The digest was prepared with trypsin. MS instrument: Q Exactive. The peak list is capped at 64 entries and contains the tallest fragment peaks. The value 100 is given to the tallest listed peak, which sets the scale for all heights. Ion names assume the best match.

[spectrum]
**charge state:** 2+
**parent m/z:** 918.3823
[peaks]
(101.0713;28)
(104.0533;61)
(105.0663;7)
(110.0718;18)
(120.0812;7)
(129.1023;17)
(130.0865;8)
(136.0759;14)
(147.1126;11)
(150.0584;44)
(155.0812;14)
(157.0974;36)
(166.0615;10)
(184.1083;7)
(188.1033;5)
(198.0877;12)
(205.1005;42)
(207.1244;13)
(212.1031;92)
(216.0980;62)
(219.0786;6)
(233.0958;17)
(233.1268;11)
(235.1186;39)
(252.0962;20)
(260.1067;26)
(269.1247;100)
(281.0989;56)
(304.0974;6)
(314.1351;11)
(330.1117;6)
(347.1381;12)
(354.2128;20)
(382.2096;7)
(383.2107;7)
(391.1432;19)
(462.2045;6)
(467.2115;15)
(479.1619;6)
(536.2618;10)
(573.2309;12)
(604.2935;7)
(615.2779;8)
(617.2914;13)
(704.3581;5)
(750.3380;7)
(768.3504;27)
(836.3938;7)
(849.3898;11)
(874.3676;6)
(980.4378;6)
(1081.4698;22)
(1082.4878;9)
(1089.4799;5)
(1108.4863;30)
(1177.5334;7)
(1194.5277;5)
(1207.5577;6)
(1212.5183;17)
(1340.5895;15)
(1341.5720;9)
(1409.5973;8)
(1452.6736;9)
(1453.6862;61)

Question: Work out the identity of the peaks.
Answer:
mz,ion
101.0713,immonium Q
104.0533,immonium M
110.0718,immonium H
120.0812,immonium F
150.0584,y1
205.1005,a2
233.0958,b2
281.0989,y2
314.1351,internal PTD
347.1381,internal MQS
467.2115,b4
479.1619,y4-NH3
536.2618,internal PHPGF
573.2309,internal PTDMQ
615.2779,internal PGFPTD
750.3380,b7-H2O
768.3504,b7
1081.4698,b10
1212.5183,b11
1409.5973,b13-H2O

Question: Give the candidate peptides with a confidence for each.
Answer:
- TMPHPGFPTDMQSQMM [near certain]